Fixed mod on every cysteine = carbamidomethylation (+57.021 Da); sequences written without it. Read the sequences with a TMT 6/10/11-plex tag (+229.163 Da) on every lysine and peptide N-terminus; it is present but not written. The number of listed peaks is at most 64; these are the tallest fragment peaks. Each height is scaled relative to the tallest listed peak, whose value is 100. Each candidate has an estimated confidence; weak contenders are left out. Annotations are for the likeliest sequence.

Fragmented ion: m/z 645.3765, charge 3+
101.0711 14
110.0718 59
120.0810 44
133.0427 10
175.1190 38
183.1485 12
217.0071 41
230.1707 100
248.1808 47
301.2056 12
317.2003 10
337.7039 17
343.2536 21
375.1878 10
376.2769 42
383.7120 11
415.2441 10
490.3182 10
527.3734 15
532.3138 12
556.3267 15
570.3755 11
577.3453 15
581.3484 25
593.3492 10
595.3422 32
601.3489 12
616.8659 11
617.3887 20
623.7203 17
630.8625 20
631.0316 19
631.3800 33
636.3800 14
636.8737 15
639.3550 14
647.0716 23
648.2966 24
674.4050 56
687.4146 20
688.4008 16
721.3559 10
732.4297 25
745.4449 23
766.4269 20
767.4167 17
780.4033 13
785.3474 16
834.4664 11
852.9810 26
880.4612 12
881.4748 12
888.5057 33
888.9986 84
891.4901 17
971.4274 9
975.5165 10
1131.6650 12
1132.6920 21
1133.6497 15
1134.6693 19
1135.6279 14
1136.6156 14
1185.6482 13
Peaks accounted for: y1 at 376.2769; y2 at 490.3182; y3 at 577.3453; y4 at 674.4050; y4++ at 337.7039; y5 at 745.4449; y7 at 975.5165; y9 at 1185.6482; b1 at 317.2003; b3 at 593.3492; b8++ at 595.3422; b9++ at 630.8625; b4-NH3 at 732.4297; b5-NH3++ at 415.2441; intact tag at 230.1707
Proposed peptide: SYLRPITEAPSNK (99%)
Calculated monoisotopic mass: 1933.1039 Da
Precursor mass error: +2.0 ppm
Explained intensity: 28%
Cleavages seen: 9 of 12
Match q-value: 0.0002
Source protein: DENN domain containing 4C (Dennd4c, A0ABK0L1E9)
Residues the ladder does not order: Y2-L3, P5-I6, T7-E8

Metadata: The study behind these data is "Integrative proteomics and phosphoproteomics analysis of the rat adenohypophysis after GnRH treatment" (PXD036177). The sample derives from Rattus norvegicus. Conditions of this sample: material: adenohypophysis; multiplexed conditions: negative control and GnRH (gonadorelin) treated. Proteolysis: trypsin. MS/MS on Q Exactive HF, fragmentation by HCD.